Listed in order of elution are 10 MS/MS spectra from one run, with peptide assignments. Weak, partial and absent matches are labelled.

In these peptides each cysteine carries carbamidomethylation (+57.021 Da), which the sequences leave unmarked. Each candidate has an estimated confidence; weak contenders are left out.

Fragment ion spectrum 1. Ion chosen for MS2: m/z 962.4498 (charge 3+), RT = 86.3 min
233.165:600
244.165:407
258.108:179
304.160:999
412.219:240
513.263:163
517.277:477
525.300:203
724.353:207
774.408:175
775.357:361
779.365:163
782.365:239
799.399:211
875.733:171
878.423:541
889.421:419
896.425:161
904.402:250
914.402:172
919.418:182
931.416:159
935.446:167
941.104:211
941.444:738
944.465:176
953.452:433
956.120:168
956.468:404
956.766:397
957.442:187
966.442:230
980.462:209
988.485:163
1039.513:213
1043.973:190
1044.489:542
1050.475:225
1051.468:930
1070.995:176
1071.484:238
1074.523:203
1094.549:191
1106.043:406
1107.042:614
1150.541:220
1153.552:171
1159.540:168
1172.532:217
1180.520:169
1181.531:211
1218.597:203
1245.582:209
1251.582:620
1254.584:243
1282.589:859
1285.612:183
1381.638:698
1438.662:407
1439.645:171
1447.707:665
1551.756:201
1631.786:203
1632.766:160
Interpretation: VKDINDNPPTCPSPVTVFEVQEN[Deamidated]ER
Posterior probability: 85%
Other candidates: VKDINDNPPTCPSPVTVFEVQ[Deamidated]ENER, probability 5%
Modifications: deamidation on N23
Cleavages seen: 10 of 24
Order not shown by the fragments: V1-N7, P8-T10, P12-S13, P14-V15, V20-N23, E24-R25
Annotation (top candidate): 304.16 -> y2, 1051.47 -> y8, 1282.59 -> b23-H2O++, 1447.71 -> y12, 1251.58 -> y10, 878.42 -> b8-H2O, 1438.66 -> b13, 956.47 -> precursor-H2O+++, 956.77 -> precursor-NH3+++, 775.36 -> y6, 904.40 -> y7, 1254.58 -> b11, 782.37 -> b7-NH3, 1150.54 -> y9, 799.40 -> b7, 724.35 -> y12++, 1631.79 -> y14, 1094.55 -> b10, 1043.97 -> y18++, 258.11 -> int(QE), 896.43 -> y15++

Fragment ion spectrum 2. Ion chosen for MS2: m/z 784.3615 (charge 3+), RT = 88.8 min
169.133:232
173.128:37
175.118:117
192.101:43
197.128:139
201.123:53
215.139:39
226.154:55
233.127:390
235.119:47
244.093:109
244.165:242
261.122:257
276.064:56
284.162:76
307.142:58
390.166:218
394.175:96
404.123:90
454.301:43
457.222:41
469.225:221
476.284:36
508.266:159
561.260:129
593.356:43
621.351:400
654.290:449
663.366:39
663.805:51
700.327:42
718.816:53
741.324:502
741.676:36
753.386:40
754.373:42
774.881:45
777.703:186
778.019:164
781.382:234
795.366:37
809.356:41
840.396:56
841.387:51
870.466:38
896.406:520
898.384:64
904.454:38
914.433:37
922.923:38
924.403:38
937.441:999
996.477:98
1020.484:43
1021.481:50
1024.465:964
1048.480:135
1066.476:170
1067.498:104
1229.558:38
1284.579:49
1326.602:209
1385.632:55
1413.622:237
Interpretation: RGFFICDQPYEPVSPYSCK picked at isotope +1
Posterior probability: 90%
Modifications: only the fixed ones
Cleavages seen: 13 of 18
Order not shown by the fragments: R1-F4, P15-Y16, C18-K19
Annotation: 937.44 -> y8, 1024.47 -> b8, 896.41 -> b7, 741.32 -> y6, 654.29 -> y5, 621.35 -> b5, 233.13 -> int(PY-CO), 261.12 -> int(PY), 1413.62 -> b11, 781.38 -> b6, 169.13 -> int(PV-CO), 469.23 -> y8++, 390.17 -> int(PYE), 1326.60 -> y11, 1066.48 -> y9, 778.02 -> precursor-H2O+++, 508.27 -> b4, 197.13 -> int(PV), 1048.48 -> y9-H2O, 561.26 -> b9++, 244.09 -> int(DQ), 394.18 -> y3, 404.12 -> int(CDQ), 284.16 -> int(PVS), 307.14 -> y2, 276.06 -> int(CD), 840.40 -> y7, 1385.63 -> a11, 663.81 -> y11++, 1284.58 -> b10, 593.36 -> a5, 753.39 -> a6, 1229.56 -> y10

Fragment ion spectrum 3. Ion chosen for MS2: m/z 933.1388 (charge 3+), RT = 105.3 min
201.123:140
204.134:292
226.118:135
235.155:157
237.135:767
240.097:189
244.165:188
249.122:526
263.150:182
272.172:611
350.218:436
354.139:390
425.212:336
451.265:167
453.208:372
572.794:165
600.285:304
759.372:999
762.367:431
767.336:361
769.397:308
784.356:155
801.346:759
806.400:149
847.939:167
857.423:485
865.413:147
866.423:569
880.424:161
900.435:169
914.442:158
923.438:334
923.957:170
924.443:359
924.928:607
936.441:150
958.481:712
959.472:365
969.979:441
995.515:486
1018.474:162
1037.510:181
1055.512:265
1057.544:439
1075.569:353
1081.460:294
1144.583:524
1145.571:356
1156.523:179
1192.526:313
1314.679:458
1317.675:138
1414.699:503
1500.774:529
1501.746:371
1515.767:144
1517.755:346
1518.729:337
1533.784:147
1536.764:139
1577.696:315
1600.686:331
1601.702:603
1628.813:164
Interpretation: QQNVDQAVATLQGEGLSVTGTVCHVGK picked at isotope +1
Posterior probability: 90%
Modifications: only the fixed ones
Cleavages seen: 11 of 26
Order not shown by the fragments: Q1-A7, V8-T10, G13-E14, G15-L16, G20-V22, C23-V25, G26-K27
Annotation: 958.48 -> y9, 866.42 -> b8-H2O isotope, 1500.77 -> y15, 1144.58 -> y11, 857.42 -> y8, 1314.68 -> y13, 1057.54 -> y10, 354.14 -> b3-NH3, 453.21 -> b4-NH3, 767.34 -> b7-NH3, 600.29 -> y5, 204.13 -> y2, 1055.51 -> b10, 240.10 -> b2-NH3, 1037.51 -> b10-H2O, 572.79 -> y11++, 1628.81 -> y16, 784.36 -> b7, 936.44 -> b9-H2O, 806.40 -> y16-NH3++, 865.41 -> b8-H2O

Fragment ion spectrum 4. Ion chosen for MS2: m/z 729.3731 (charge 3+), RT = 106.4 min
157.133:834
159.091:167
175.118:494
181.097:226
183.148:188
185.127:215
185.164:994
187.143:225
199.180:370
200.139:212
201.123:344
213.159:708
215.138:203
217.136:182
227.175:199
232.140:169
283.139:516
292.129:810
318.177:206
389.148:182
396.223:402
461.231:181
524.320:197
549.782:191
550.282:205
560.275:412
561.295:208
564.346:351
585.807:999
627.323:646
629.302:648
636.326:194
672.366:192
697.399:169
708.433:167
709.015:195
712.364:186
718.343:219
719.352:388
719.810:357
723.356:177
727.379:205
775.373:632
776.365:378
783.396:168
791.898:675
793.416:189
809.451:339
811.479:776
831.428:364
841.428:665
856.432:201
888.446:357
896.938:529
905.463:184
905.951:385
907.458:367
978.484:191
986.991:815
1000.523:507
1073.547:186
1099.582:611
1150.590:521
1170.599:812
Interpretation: VLYQ[Deamidated]VEGFVDKNNDLLYR
Posterior probability: 55%
Other candidates: VLYQVEGFVDKNNDLLYR picked at isotope +1, probability 40%
Annotation (top candidate): 185.16 -> a2, 213.16 -> b2, 791.90 -> y13++, 841.43 -> y14++, 896.94 -> y15-H2O++, 1150.59 -> y9, 175.12 -> y1, 905.95 -> y15++, 907.46 -> y7, 564.35 -> y4, 727.38 -> y12++, 978.48 -> y16-H2O++, 793.42 -> y6

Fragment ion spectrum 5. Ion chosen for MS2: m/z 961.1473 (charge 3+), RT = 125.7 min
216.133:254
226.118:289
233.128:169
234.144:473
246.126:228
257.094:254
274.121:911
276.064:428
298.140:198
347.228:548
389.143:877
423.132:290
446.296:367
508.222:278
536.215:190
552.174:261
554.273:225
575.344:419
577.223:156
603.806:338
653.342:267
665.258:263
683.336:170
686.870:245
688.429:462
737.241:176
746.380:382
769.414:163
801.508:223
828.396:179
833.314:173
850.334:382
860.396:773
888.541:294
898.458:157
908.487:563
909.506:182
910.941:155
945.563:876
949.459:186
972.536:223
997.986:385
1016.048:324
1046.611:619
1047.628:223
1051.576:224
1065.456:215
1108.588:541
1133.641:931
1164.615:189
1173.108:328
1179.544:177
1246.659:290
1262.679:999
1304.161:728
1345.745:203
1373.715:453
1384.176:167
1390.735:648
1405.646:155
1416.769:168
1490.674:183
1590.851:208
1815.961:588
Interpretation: ICDFENASKPQSIQESTGSIIEVLSK picked at isotope +1
Posterior probability: 90%
Modifications: only the fixed ones
Cleavages seen: 22 of 25
Order not shown by the fragments: P10-Q11, S12-I13, S25-K26
Annotation: 1262.68 -> y12, 1133.64 -> y11, 274.12 -> b2, 389.14 -> b3, 945.56 -> y9, 1304.16 -> y24++, 1390.74 -> y13, 1046.61 -> y10, 1815.96 -> y17, 908.49 -> y17++, 347.23 -> y3, 1108.59 -> y21++, 234.14 -> y2, 688.43 -> y6, 1373.72 -> y13-NH3, 276.06 -> int(CD), 575.34 -> y5, 850.33 -> b7, 446.30 -> y4, 1173.11 -> y22++, 1016.05 -> y19++, 888.54 -> y8, 1246.66 -> y23++, 423.13 -> int(CDF), 226.12 -> int(PQ), 508.22 -> a4, 665.26 -> b5, 552.17 -> int(CDFE), 216.13 -> y2-H2O, 686.87 -> y13-H2O++, 246.13 -> a2, 1051.58 -> y20++, 972.54 -> y18++, 801.51 -> y7, 1065.46 -> b9, 1590.85 -> y15, 536.22 -> b4, 1164.62 -> y22-NH3++, 1490.67 -> b13, 833.31 -> b7-NH3, 683.34 -> int(PQSIQE), 1384.18 -> y25++

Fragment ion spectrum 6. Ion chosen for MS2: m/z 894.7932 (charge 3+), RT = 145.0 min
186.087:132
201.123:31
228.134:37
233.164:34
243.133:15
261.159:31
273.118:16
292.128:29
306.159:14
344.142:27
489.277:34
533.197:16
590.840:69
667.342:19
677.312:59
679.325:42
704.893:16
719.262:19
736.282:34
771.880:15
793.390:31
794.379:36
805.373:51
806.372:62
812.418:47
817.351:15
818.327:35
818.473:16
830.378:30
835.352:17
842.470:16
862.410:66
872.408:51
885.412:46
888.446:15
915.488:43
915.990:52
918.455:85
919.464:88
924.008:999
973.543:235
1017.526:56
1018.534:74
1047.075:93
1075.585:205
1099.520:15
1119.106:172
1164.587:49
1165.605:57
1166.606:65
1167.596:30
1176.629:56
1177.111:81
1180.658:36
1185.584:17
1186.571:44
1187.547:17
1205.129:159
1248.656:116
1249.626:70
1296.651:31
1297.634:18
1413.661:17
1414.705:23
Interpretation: NASGDSGFVPNNILDIVRPPESGLGR picked at isotope +1
Posterior probability: 90%
Modifications: none
Cleavages seen: 13 of 25
Order not shown by the fragments: N1-A2, P10-N11, N12-I13, L14-D15, I16-R18, P19-E21, S22-R26
Annotation: 924.01 -> y17++, 973.54 -> y18++, 1075.59 -> y20++, 1119.11 -> y21++, 1205.13 -> y23++, 186.09 -> b2, 1248.66 -> y24++, 1047.08 -> y19++, 590.84 -> y11++, 1176.63 -> y22++, 915.99 -> y17-NH3++ isotope, 812.42 -> y8, 915.49 -> y17-NH3++, 228.13 -> int(NI), 1180.66 -> y11, 818.33 -> b9-NH3, 489.28 -> y5, 736.28 -> b8, 1167.60 -> y22-H2O++, 292.13 -> int(SGF), 667.34 -> int(PNNILD), 719.26 -> b8-NH3, 835.35 -> b9, 273.12 -> b3, 818.47 -> y15++, 704.89 -> y13++, 888.45 -> precursor-H2O+++, 817.35 -> b9-H2O

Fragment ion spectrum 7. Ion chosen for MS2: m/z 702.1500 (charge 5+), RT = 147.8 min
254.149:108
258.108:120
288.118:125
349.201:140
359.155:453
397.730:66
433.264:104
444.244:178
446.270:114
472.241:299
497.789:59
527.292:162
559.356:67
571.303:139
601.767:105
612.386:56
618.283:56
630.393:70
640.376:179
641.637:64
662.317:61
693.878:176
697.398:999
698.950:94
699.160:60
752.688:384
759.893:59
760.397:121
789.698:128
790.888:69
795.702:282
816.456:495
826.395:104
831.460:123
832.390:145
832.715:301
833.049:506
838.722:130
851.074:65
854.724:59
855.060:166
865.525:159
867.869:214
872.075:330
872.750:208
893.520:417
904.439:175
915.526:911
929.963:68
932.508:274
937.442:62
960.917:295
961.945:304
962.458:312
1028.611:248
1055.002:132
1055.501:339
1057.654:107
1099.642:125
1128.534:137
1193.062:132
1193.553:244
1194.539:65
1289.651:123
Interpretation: LREQLGPVTQEFWDNLEKETEGLRQEM[Oxidation]SK
Posterior probability: 90%
Modifications: oxidation on M27
Cleavages seen: 13 of 28
Order not shown by the fragments: L1-Q4, N15-L16, E17-K18, E19-K29
Annotation: 697.40 -> b6, 359.16 -> int(TQE), 893.52 -> b8, 752.69 -> y18+++, 872.08 -> y21+++, 961.95 -> y16++, 795.70 -> y19+++, 1193.55 -> y19++ isotope, 640.38 -> b5, 904.44 -> y15++, 527.29 -> b4, 865.53 -> a8, 349.20 -> b6++, 1128.53 -> y18++, 1055.00 -> y17++, 1193.06 -> y19++, 288.12 -> int(TEG), 254.15 -> int(GPV), 790.89 -> y13++, 929.96 -> y16-CH4SO++, 397.73 -> b7++, 641.64 -> y16+++, 937.44 -> y23+++, 662.32 -> y11++, 497.79 -> b9++, 612.39 -> a5

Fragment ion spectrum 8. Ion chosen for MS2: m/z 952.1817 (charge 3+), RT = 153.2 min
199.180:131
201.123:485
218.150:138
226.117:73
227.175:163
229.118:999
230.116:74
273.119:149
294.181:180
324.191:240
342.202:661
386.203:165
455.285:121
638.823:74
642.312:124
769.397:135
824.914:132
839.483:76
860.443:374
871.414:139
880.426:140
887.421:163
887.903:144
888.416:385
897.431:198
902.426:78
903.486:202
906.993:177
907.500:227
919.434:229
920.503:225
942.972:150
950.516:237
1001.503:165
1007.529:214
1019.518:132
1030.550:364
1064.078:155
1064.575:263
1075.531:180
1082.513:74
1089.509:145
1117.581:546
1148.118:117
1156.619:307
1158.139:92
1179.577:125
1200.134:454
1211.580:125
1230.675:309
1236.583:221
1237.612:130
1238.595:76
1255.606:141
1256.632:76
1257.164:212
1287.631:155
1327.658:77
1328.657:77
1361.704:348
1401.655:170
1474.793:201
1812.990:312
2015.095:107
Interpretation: EVILSGGAINSPQLLMLSGIGNADDLKK picked at isotope +1
Posterior probability: 90%
Modifications: none
Cleavages seen: 14 of 27
Order not shown by the fragments: E1-V2, G6-A8, P12-L14, G19-I20, G21-K28
Annotation: 229.12 -> b2, 342.20 -> b3, 1117.58 -> y11, 201.12 -> a2, 1200.13 -> y24++, 860.44 -> y8, 1030.55 -> y10, 1361.70 -> y13, 1812.99 -> y17, 1230.68 -> y12, 1156.62 -> y23++, 1064.58 -> y20++ isotope, 324.19 -> b3-H2O, 950.52 -> y18++, 907.50 -> y17++ isotope, 1007.53 -> y19++, 1474.79 -> y14, 906.99 -> y17++, 386.20 -> int(AINS), 227.18 -> int(IL), 1064.08 -> y20++, 273.12 -> int(SGGA), 199.18 -> int(IL-CO), 455.29 -> b4, 1148.12 -> y23-NH3++, 226.12 -> int(PQ)

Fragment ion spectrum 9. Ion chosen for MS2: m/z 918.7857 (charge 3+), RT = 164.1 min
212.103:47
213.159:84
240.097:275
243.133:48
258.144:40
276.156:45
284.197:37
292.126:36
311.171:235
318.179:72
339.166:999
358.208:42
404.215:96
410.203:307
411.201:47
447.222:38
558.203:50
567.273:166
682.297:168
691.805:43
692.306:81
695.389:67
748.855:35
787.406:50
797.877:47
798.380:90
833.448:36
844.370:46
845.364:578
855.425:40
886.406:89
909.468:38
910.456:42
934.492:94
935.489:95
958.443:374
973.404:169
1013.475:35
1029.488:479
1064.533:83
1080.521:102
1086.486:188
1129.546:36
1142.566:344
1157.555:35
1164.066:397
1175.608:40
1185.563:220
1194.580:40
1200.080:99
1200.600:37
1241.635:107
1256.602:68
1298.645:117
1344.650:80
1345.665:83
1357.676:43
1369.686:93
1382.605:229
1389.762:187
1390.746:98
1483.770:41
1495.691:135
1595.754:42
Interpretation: Q[Deamidated]QVAPTDDETGKELVLALYDYQEK
Posterior probability: 75%
Other candidates: QQ[Deamidated]VAPTDDETGKELVLALYDYQEK, probability 10%
Annotation (top candidate): 339.17 -> b3-H2O, 845.36 -> y6, 1029.49 -> y8, 1164.07 -> y20++, 958.44 -> y7, 1142.57 -> y9, 410.20 -> b4-H2O, 240.10 -> b2-H2O, 1382.61 -> b13-H2O, 682.30 -> y5, 567.27 -> y4, 1495.69 -> b14-H2O, 1241.64 -> y10, 404.22 -> y3, 798.38 -> b15-NH3++, 213.16 -> int(LV), 692.31 -> b13-NH3++, 558.20 -> int(PTDDE), 243.13 -> int(EL), 797.88 -> b15-H2O++, 276.16 -> y2, 691.81 -> b13-H2O++, 1595.75 -> b15-NH3, 1483.77 -> y12, 258.14 -> y2-H2O, 284.20 -> int(VLA), 292.13 -> int(YQ), 748.86 -> b14-NH3++

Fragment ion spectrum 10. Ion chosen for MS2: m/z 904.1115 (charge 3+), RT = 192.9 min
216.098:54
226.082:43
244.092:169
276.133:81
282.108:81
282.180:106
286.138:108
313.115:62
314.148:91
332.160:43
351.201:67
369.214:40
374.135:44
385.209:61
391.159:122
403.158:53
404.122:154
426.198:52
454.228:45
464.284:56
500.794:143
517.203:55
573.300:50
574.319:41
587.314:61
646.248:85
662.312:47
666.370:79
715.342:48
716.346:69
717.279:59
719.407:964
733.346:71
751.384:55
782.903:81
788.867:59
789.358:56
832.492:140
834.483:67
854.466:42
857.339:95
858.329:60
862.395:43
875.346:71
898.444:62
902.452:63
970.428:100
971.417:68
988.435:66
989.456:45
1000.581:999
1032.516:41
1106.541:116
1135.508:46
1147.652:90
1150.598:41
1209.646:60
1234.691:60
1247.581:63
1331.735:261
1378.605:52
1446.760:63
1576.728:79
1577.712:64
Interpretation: NECLEAGTLFQDPSFPAIPSALGFK picked at isotope +1
Posterior probability: 90%
Modifications: only the fixed ones
Cleavages seen: 17 of 24
Order not shown by the fragments: N1-E2, G7-T8, P16-A17, P19-A21, G23-K25
Annotation: 1000.58 -> y10, 719.41 -> y7, 1331.74 -> y13, 244.09 -> b2, 404.12 -> b3, 500.79 -> y10++, 832.49 -> y8, 391.16 -> int(FQD), 282.18 -> int(PAI), 970.43 -> b9-H2O, 857.34 -> b8-H2O, 314.15 -> int(PSF-H2O), 1147.65 -> y11, 646.25 -> b5, 276.13 -> int(FQ), 666.37 -> y13++, 875.35 -> b8, 971.42 -> b9-NH3, 351.20 -> y3, 988.44 -> b9, 1446.76 -> y14, 1234.69 -> y12, 858.33 -> b8-NH3, 717.28 -> b6, 464.28 -> y4, 517.20 -> b4, 216.10 -> a2, 1378.61 -> b12, 573.30 -> int(PSALGF), 1135.51 -> b10, 332.16 -> int(PSF), 226.08 -> b2-H2O, 574.32 -> y11++, 369.21 -> int(AIPS)

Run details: The biological material was derived from Homo sapiens. Protein digestion was performed with trypsin. Peptide fragmentation: HCD.